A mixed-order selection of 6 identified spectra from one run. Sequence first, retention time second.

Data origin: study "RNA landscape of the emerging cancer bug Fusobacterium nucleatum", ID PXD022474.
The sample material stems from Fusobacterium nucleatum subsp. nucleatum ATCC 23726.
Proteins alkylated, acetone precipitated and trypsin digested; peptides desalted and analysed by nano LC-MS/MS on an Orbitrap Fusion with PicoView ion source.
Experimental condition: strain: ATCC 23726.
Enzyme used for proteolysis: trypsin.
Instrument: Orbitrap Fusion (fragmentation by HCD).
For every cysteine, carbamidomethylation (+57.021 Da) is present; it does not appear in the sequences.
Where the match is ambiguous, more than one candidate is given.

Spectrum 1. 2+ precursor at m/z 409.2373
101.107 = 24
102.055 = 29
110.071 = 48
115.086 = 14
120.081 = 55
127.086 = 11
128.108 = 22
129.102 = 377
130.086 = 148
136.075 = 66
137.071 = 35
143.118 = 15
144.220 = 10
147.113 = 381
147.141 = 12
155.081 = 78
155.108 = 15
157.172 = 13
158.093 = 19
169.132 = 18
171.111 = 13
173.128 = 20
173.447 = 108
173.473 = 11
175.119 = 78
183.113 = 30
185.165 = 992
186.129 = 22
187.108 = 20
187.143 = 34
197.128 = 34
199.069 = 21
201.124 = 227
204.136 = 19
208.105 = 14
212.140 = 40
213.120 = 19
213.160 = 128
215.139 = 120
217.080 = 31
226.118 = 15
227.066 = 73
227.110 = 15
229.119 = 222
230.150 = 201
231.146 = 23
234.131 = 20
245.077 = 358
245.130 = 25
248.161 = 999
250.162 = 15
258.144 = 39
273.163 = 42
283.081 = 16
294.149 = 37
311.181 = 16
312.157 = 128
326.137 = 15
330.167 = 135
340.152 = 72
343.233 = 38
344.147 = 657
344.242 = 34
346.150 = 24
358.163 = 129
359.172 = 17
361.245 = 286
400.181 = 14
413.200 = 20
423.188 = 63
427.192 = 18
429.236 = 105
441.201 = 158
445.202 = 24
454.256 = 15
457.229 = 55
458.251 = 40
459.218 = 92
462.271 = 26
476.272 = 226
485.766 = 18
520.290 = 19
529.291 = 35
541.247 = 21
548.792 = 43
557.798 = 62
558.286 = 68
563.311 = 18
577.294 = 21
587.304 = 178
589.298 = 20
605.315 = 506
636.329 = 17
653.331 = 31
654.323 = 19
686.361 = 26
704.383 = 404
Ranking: {"IVEDITK": "99%"}
Explained peaks:
147.113: y1
248.161: y2
361.245: y3
476.272: y4
605.315: y5
704.383: y6
213.160: b2
457.229: b4
129.102: y1-H2O
130.086: y1-NH3
230.150: y2-H2O
343.233: y3-H2O
587.304: y5-H2O
185.165: a2
429.236: a4
187.143: int(IT-CO)
197.128: int(IT-H2O)
201.124: int(VE-CO)
215.139: int(IT)
217.080: int(ED-CO)
227.066: int(ED-H2O)
229.119: int(VE)
245.077: int(ED)
312.157: int(DIT-H2O)
326.137: int(VED-H2O)
330.167: int(DIT)
340.152: int(EDI-H2O)
344.147: int(VED)
358.163: int(EDI)
101.107: immonium K
102.055: immonium E
Eluted at 21.0 min

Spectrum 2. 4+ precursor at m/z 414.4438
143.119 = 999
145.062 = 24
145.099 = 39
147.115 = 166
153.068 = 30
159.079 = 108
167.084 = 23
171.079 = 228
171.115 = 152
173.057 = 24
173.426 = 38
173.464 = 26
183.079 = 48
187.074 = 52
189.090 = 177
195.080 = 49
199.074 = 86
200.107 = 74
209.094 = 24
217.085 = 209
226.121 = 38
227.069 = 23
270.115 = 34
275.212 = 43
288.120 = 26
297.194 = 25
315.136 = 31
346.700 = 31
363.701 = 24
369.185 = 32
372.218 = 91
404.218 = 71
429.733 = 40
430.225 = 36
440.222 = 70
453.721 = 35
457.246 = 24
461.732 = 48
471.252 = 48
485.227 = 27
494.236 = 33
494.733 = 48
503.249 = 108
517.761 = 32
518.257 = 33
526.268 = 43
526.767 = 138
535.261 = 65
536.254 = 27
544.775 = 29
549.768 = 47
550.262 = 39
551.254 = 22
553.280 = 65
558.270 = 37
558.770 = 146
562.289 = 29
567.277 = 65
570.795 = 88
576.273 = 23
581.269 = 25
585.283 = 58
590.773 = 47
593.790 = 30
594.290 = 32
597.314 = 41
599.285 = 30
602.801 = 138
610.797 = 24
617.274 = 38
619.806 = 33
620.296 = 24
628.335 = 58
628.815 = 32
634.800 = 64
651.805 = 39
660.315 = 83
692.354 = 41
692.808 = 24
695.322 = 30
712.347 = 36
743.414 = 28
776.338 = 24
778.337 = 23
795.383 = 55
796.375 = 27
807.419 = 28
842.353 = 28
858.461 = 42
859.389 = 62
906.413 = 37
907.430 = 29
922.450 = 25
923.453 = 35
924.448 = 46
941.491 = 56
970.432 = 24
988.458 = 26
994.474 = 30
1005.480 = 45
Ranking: {"GLTDAQM[Oxidation]DDRM[Oxidation]NKK": "99%"}
Explained peaks:
147.115: y1
275.212: y2
346.700: y5 2+
807.419: y6
404.218: y6 2+
922.450: y7
461.732: y7 2+
599.285: y9 2+
634.800: y10 2+
171.115: b2
372.218: y6-CH4SO 2+
429.733: y7-CH4SO 2+
567.277: y9-CH4SO 2+
590.773: y9-NH3 2+
602.801: y10-CH4SO 2+
369.185: b4-H2O
440.222: b5-H2O
143.119: a2
288.120: int(TDA)
315.136: int(DAQ)
Eluted at 15.2 min

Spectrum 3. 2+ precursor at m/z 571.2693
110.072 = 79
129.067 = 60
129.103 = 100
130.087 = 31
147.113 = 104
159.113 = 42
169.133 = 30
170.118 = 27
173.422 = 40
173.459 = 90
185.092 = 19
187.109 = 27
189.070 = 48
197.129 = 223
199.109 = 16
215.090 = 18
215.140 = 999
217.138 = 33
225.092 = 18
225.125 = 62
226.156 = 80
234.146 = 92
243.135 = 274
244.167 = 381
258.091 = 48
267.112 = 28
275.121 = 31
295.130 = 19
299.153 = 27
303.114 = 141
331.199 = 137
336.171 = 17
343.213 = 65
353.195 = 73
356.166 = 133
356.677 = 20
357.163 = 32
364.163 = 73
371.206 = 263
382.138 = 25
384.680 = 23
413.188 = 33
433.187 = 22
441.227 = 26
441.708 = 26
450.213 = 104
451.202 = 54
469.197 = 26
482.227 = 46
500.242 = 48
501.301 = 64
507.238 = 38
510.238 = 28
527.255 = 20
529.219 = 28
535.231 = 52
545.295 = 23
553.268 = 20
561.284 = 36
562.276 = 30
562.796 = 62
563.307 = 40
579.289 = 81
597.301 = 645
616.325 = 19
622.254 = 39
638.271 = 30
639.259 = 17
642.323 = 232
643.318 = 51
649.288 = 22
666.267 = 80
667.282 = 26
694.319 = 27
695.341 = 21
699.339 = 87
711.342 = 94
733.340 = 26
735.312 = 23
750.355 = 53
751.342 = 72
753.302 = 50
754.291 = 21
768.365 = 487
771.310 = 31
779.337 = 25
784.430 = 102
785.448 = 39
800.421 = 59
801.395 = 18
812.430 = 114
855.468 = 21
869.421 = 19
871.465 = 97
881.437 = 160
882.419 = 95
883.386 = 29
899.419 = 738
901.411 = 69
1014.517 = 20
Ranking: {"EIMGNPEHSK": "99%"}
Explained peaks:
147.113: y1
234.146: y2
371.206: y3
500.242: y4
597.301: y5
299.153: y5 2+
711.342: y6
768.365: y7
384.680: y7 2+
899.419: y8
450.213: y8 2+
243.135: b2
129.103: y1-H2O
130.087: y1-NH3
353.195: y3-H2O
579.289: y5-H2O
694.319: y6-NH3
750.355: y7-H2O
751.342: y7-NH3
225.125: b2-H2O
356.166: b3-H2O
413.188: b4-H2O
215.140: a2
189.070: int(MG)
267.112: int(EH)
303.114: int(MGN)
364.163: int(PEH)
110.072: immonium H
Eluted at 17.6 min

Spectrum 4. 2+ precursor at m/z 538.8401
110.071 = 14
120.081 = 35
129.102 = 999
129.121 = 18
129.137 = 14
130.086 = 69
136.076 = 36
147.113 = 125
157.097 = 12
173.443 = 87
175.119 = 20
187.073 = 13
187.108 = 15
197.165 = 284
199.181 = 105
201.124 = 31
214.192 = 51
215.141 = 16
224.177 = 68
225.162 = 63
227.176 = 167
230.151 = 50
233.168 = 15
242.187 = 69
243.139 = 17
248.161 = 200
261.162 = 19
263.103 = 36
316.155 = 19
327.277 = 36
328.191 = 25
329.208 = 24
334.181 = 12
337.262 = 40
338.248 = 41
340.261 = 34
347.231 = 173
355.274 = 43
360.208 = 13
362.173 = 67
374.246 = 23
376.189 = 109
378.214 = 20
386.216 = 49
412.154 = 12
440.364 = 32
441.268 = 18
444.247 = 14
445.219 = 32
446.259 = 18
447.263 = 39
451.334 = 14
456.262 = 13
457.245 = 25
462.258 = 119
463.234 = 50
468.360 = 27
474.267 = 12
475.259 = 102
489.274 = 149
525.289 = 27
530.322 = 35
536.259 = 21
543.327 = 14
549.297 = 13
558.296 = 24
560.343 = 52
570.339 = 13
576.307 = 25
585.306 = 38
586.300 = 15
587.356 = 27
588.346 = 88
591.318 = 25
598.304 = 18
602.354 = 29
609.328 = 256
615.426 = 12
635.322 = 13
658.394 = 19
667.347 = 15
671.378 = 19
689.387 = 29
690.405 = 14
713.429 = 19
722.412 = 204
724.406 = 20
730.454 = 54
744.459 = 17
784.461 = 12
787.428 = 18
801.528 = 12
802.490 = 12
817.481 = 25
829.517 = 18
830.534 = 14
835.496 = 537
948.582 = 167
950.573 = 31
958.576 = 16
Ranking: {"KILIFDVTK": "99%"}
Explained peaks:
147.113: y1
248.161: y2
347.231: y3
462.258: y4
609.328: y5
722.412: y6
835.496: y7
948.582: y8
242.187: b2
355.274: b3
468.360: b4
615.426: b5
730.454: b6
829.517: b7
129.102: y1-H2O
130.086: y1-NH3
230.151: y2-H2O
444.247: y4-H2O
591.318: y5-H2O
817.481: y7-H2O
224.177: b2-H2O
225.162: b2-NH3
337.262: b3-H2O
338.248: b3-NH3
451.334: b4-NH3
713.429: b6-NH3
214.192: a2
327.277: a3
440.364: a4
801.528: a7
199.181: int(IL-CO)
201.124: int(VT)
227.176: int(IL)
233.168: int(IF-CO)
261.162: int(IF)
263.103: int(FD)
340.261: int(ILI)
362.173: int(FDV)
374.246: int(LIF)
376.189: int(IFD)
475.259: int(IFDV)
489.274: int(LIFD)
120.081: immonium F
Eluted at 29.2 min

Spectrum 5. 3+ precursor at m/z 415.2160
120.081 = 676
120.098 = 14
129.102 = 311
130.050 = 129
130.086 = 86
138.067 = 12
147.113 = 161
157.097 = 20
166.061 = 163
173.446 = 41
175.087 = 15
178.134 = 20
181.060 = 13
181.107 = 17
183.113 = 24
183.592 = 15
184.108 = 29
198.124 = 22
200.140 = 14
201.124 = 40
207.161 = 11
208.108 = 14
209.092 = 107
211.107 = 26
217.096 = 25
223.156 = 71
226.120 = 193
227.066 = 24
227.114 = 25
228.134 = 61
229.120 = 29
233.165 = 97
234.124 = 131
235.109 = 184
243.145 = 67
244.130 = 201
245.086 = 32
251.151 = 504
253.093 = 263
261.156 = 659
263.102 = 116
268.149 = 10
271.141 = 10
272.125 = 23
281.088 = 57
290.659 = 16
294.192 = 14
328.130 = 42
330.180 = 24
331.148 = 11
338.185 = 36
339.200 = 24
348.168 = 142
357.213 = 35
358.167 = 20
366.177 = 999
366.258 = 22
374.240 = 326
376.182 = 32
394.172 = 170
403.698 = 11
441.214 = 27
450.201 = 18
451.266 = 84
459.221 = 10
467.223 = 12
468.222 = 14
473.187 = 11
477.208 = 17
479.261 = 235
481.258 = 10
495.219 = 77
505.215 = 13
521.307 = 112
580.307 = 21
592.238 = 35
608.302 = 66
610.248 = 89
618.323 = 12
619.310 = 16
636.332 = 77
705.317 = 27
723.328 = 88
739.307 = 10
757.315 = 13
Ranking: {"IHDLEDFINK": "99%"}
Explained peaks:
147.113: y1
261.156: y2
374.240: y3
521.307: y4
636.332: y5
251.151: b2
366.177: b3
183.592: b3 2+
479.261: b4
608.302: b5
723.328: b6
129.102: y1-H2O
130.086: y1-NH3
243.145: y2-H2O
244.130: y2-NH3
357.213: y3-NH3
618.323: y5-H2O
619.310: y5-NH3
348.168: b3-H2O
705.317: b6-H2O
223.156: a2
338.185: a3
451.266: a4
580.307: a5
200.140: int(IN-CO)
201.124: int(DL-CO)
228.134: int(IN)
229.120: int(DL)
235.109: int(DF-CO)
253.093: int(HD)
263.102: int(DF)
473.187: int(DLED)
495.219: int(HDLE)
120.081: immonium F
Eluted at 28.0 min

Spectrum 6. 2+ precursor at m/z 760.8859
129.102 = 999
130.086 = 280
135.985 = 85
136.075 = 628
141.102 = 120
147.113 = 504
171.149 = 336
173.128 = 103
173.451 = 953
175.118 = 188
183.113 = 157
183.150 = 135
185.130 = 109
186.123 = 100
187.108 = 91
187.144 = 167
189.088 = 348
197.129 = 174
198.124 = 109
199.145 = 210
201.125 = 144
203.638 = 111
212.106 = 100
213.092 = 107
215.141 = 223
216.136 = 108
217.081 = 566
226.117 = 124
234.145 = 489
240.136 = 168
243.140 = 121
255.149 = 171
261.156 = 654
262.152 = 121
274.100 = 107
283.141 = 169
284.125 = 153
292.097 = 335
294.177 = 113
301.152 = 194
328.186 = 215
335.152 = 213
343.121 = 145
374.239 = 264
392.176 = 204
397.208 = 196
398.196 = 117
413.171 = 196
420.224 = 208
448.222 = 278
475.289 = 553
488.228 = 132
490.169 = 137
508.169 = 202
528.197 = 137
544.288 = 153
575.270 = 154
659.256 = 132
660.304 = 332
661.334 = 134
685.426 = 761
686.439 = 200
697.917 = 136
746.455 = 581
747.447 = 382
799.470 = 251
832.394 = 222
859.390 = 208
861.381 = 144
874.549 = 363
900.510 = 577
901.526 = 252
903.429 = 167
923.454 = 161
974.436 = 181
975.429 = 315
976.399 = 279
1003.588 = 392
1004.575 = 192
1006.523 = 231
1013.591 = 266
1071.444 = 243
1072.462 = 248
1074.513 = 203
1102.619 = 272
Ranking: {"SESGM[Oxidation]ITNPITLNK": "99%"}
Explained peaks:
147.113: y1
261.156: y2
374.239: y3
475.289: y4
685.426: y6
799.470: y7
900.510: y8
1013.591: y9
217.081: b2
508.169: b5
129.102: y1-H2O
130.086: y1-NH3
343.121: b4-H2O
490.169: b5-H2O
189.088: a2
292.097: int(SGM[Oxidation])
Probably mixed in: KGDFPNAEDFYSK/2 at m/z 759.35, with b2 186.123, y2 234.145, b3 301.152, y3 397.208, b4 448.222, b8 859.390
Eluted at 26.2 min